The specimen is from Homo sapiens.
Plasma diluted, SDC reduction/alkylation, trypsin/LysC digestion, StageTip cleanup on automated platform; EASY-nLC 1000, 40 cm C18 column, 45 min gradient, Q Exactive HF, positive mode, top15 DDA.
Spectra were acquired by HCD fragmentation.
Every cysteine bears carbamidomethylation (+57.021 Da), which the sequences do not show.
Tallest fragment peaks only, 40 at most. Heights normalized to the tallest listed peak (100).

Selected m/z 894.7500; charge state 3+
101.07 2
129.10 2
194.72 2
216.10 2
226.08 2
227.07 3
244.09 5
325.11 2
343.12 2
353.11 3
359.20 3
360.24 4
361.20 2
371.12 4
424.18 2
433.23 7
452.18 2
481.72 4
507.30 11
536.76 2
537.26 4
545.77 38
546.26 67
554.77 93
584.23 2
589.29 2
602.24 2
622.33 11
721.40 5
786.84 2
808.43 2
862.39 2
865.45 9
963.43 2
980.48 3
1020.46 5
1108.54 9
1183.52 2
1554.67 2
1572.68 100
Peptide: ERPGGNEITRGGSTSYGTGSETESPR (very likely, 90%)
Annotation:
int(GTG) 216.10
y3 359.20
y5 589.29
y16^2 786.84
y8 862.39
y9 963.43
y10 1020.46
y11 1183.52
y16-H2O 1554.67
y16 1572.68